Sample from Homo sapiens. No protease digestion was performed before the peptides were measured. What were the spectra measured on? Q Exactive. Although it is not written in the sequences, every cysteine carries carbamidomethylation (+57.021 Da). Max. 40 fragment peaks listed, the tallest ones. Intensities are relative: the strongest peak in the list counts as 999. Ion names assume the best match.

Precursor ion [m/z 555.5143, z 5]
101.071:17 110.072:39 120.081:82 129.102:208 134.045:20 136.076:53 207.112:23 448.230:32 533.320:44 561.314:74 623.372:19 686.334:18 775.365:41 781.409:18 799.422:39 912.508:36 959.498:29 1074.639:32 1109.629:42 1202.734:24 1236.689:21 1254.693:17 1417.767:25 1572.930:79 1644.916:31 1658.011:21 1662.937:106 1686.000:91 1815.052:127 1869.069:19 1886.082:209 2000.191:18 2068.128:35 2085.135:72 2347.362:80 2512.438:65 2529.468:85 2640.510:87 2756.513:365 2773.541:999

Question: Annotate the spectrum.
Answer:
- Imm-Q, 101.07
- Imm-H, 110.07
- Imm-F, 120.08
- y1, 134.05
- Imm-Y, 136.08
- b4, 448.23
- a5, 533.32
- b5, 561.31
- y6, 775.37
- y8, 959.50
- b10, 1074.64
- b11, 1202.73
- b14, 1572.93
- a15, 1658.01
- b15, 1686.00
- b16, 1815.05
- b17-NH3, 1869.07
- b17, 1886.08
- y18-NH3, 2068.13
- y18, 2085.14
- b21-H2O, 2347.36
- b22, 2512.44
- b23, 2640.51
- p, 2773.54

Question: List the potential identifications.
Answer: RAYGLKSGLKKQELLEALTKHFQD (99%)

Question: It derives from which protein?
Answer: X-ray repair cross-complementing protein 6 (XRCC6, P12956), residues 586 to 609.

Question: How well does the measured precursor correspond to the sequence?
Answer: Calculated m/z 555.5130 implies an error of +2.3 ppm.

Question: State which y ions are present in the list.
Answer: y1, y6, y8 and y18.

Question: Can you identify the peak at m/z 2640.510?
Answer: m/z 2640.510, ion b23, the first 23 residues (RAYGLKSGLKKQELLEALTKHFQ), charge 1+.